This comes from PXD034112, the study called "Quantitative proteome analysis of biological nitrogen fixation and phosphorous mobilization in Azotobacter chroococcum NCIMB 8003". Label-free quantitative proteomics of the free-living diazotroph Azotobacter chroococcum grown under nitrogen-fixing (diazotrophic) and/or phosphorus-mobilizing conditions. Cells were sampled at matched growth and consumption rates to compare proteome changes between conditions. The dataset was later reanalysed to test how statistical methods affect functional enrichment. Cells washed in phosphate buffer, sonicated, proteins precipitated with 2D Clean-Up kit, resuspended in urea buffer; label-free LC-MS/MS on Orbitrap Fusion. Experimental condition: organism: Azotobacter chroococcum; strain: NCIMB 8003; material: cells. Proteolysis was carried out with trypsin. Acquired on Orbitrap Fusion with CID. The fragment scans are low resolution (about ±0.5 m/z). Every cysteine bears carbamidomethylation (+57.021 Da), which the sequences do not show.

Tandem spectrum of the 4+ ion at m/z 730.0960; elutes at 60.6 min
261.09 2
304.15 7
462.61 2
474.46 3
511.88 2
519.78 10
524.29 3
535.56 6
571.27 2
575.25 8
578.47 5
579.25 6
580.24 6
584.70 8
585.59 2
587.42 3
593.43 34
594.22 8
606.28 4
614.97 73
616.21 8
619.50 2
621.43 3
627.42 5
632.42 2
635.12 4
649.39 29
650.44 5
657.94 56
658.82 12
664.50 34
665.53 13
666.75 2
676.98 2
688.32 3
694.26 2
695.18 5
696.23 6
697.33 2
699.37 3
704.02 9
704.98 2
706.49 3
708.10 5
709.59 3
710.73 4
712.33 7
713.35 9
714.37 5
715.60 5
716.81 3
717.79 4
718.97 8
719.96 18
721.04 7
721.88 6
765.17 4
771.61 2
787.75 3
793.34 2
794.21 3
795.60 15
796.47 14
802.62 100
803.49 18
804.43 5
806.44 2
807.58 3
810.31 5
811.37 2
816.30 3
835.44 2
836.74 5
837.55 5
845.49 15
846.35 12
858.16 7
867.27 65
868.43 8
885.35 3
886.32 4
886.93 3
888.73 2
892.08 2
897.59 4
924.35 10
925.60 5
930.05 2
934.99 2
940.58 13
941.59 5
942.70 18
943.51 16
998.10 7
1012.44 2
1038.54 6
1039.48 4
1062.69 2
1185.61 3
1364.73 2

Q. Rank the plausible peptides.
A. ARPYSGYENFEFEVPLAHNGDAYDR (0.99)

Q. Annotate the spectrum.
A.
519.78 b9(2+)
524.29 y4
575.25 b5
593.43 b10(2+)
614.97 y11(2+)
632.42 b6
657.94 b11(2+)
664.50 y12(2+)
696.23 y6
697.33 y6+i
719.96 y13-H2O(2+)
795.60 b7 or b13(2+)
802.62 y14(2+)
810.31 y7
811.37 y7+i
845.49 b14(2+)
867.27 y15(2+)
924.35 b8
940.58 y16(2+)
1038.54 b9
1039.48 b9+i
1185.61 b10

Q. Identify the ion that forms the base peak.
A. At m/z 802.62: y14(2+), corresponding to the last 14 residues (FEVPLAHNGDAYDR), charge 2+.

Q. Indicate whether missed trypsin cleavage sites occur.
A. Zero missed sites.